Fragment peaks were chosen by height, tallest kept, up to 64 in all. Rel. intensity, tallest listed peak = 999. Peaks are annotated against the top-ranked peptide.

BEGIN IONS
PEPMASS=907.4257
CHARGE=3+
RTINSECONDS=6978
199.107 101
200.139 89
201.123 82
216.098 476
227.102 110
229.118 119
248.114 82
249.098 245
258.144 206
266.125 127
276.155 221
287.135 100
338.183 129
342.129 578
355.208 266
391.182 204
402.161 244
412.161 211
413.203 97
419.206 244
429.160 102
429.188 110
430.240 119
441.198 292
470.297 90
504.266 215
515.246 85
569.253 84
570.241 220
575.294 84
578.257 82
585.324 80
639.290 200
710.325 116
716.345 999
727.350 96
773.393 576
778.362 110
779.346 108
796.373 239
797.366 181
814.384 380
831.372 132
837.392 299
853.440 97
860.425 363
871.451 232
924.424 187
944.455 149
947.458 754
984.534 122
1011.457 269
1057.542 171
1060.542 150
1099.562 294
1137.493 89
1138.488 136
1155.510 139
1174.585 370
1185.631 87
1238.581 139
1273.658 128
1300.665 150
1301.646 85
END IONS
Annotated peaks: {"248.114": "b2-H2O", "249.098": "b2-NH3", "266.125": "b2", "342.129": "internal-PED", "355.208": "y3-CH4SO", "412.161": "b3-NH3", "419.206": "y3", "429.160": "internal-SPED", "429.188": "b3", "441.198": "internal-PEDV", "569.253": "b10-H2O 2+", "570.241": "internal-PEDVE", "575.294": "y5-CH4SO", "578.257": "b10 2+", "639.290": "y5", "710.325": "b6-NH3", "727.350": "b6", "773.393": "y7-CH4SO", "796.373": "b7-H2O", "814.384": "b7", "837.392": "y7", "860.425": "y8-CH4SO", "924.424": "y8", "947.458": "y9-CH4SO", "1011.457": "y9", "1060.542": "y10-CH4SO", "1137.493": "b10-H2O", "1138.488": "b10-NH3", "1155.510": "b10", "1174.585": "y11-CH4SO", "1238.581": "y11", "1273.658": "y12-CH4SO"}
Call: QHYINASPEDVEVNLSSPTGYPM[Oxidation]R [probable]
Modified residues: oxidation on M23; Formula: C117H178N32O41S; Monoisotopic mass: 2719.2548 Da; Error: +0.2 ppm; Intensity explained: 56%; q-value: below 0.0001; Protein: Uncharacterized protein (CT0398, Q8KFC9); Position in protein: 280-303; Species: Chlorobaculum tepidum; Measured neutral mass: 2719.255 Da

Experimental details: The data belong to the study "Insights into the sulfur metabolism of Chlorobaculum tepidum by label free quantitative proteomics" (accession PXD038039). The biological source of the sample is Chlorobaculum tepidum TLS. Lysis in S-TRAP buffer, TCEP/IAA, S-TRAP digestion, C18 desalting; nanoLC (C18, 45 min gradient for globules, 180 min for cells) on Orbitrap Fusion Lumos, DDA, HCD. The sample: material: whole cell lysate; time: 20 hours post incubation. Cleaved with trypsin. Fragmentation | HCD.